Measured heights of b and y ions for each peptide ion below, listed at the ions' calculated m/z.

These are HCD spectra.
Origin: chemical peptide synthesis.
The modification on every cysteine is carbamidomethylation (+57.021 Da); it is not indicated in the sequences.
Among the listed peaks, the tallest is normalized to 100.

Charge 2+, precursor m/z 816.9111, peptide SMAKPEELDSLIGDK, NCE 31
147.113 32 y_1
219.080 8 b_2
262.140 12 y_2
290.117 4 b_3
319.161 45 y_3
418.212 30 b_4
432.245 25 y_4
515.265 3 b_5
545.329 5 y_5
608.309 22 y_11++
632.361 25 y_6
644.307 3 b_6
747.388 9 y_7
860.472 12 y_8
886.434 4 b_8
989.515 11 y_9
1001.461 10 b_9
1088.493 9 b_10
1118.558 3 y_10
1201.577 13 b_11
1215.610 100 y_11
1314.661 6 b_12
1486.709 7 b_14

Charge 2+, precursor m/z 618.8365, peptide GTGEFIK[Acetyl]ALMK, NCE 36
147.113 25 y_1
159.076 35 b_2
216.098 3 b_3
278.153 34 y_2
345.140 8 b_4
373.236 5 y_6++
391.237 25 y_3
446.770 6 y_7++
462.274 48 y_4
492.209 2 b_5
632.380 100 y_5
745.464 58 y_6
892.532 53 y_7
1021.575 6 y_8
1078.597 18 y_9

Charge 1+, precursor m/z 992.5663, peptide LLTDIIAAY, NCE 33
182.081 3 y_1
227.175 41 b_2
253.118 5 y_2
328.223 8 b_3
443.250 100 b_4
556.334 38 b_5
669.418 4 b_6
740.455 3 b_7